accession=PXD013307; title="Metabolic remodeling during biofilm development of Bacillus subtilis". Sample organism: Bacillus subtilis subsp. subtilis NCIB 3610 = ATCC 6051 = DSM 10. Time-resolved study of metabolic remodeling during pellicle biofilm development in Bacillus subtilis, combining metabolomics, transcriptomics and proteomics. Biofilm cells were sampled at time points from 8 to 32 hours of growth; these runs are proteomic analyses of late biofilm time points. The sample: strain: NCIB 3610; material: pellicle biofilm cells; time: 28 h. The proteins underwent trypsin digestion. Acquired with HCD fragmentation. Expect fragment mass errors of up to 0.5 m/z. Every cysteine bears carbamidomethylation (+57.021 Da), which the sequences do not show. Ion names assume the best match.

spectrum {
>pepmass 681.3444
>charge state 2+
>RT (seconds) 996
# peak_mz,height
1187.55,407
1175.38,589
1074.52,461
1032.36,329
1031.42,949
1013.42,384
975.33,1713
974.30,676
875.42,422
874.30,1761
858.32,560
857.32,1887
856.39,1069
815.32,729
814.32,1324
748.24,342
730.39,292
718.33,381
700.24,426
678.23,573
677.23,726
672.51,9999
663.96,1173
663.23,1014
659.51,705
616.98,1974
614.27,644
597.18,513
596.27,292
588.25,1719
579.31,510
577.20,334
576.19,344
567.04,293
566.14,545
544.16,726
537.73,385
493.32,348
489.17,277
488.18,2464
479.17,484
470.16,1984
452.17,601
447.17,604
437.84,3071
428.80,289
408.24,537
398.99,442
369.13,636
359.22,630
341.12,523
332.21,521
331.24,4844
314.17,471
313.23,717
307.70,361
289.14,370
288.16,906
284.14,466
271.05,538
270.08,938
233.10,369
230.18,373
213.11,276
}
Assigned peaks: 614.27: y5, 307.70: y5^2+, 874.30: y7 +PY, 437.84: y7^2+, 616.98: y10^2+ +TKE, 359.22: b3 +ETK, 488.18: b4 +E, 748.24: b6 +PY, 1031.42: b9 +PAD, 1187.55: b10 +R, 313.23: y2-H2O, 596.27: y5-H2O, 597.18: y5-NH3, 856.39: y7-H2O, 857.32: y7-NH3, 213.11: b2-H2O, 341.12: b3-H2O, 470.16: b4-H2O, 730.39: b6-H2O, 1013.42: b9-H2O, 331.24: y2 or a3, 672.51: precursor-H2O^2+, 489.17: b4 M+1, 858.32: y7-NH3 M+1, 875.42: y7 M+1, 1032.36: b9 M+1
Hits: {"ETKEPYPADRR": "99%"}
Modified residues: none; Chemical formula: C58H92N18O20; Theoretical neutral mass: 1360.6735 Da; Backbone bonds with an ion: 6 of 10; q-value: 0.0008; Protein match: L-Lysine--8-amino-7-oxononanoate transaminase (bioK, P53555); Precursor neutral mass: 1360.674 Da; Order not fixed by the main ion series: T2-K3, P5-Y6, P7-D9